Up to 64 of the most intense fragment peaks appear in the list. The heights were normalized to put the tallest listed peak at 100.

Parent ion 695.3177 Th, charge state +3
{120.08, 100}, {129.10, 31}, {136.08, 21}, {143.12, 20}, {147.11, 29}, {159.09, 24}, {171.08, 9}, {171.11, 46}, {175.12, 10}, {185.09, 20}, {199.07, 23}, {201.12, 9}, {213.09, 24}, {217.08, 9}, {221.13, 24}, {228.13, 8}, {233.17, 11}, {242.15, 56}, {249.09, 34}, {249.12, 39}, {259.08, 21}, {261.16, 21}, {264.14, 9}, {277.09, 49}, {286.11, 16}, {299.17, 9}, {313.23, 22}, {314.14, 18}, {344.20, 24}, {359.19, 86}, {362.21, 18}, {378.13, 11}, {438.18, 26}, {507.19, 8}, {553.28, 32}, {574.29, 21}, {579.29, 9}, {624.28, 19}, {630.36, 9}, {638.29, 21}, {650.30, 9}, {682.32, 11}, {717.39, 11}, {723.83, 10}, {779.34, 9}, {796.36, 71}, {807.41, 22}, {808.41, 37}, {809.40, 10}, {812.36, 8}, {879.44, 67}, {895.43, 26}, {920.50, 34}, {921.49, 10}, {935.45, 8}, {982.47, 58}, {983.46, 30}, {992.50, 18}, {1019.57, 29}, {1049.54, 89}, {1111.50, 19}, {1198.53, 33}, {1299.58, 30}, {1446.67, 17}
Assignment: M[Oxidation]ETFLFTSESVNEGHPDK (confident, 99%)
Mods: oxidation on M1
Theoretical neutral mass: 2082.9204 Da
Share of listed intensity explained: 58%
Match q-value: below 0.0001
Order not shown by the fragments: M1-E2, F4-L5, G14-H15, P16-D17
Annotation: 120.08 -> F immonium, 359.19 -> y3+, 796.36 -> y7+, 982.47 -> y9+, 277.09 -> b2+, 249.12 -> TF internal, 249.09 -> a2+, 1198.53 -> y11+, 553.28 -> y5+, 129.10 -> y1-H2O+, 1299.58 -> y12+, 147.11 -> y1+, 895.43 -> y8+, 438.18 -> NEGH internal, 221.13 -> TF-CO internal, 344.20 -> TFL-H2O internal, 213.09 -> b2-CH4SO+, 199.07 -> SE-H2O internal, 638.29 -> b5+, 259.08 -> b2-H2O+, 574.29 -> b5-CH4SO+, 261.16 -> FL internal, 1111.50 -> y10+, 314.14 -> b3-CH4SO+, 362.21 -> TFL internal, 1446.67 -> y13+, 682.32 -> y6+, 378.13 -> b3+, 233.17 -> FL-CO internal, 723.83 -> y13++, 779.34 -> y7-NH3+, 217.08 -> SE internal, 650.30 -> y12++, 507.19 -> b4-H2O+

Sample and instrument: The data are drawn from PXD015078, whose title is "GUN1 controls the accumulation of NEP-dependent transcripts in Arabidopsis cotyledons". Organism of origin: Arabidopsis thaliana. Conditions of this sample: strain: Col-0; genotype: wild type; material: seedlings (cotyledons); treatment: lincomycin; time: 6 days after sowing; extract: soluble protein fraction. Enzymatic digestion was performed using trypsin. These spectra were measured on Q Exactive.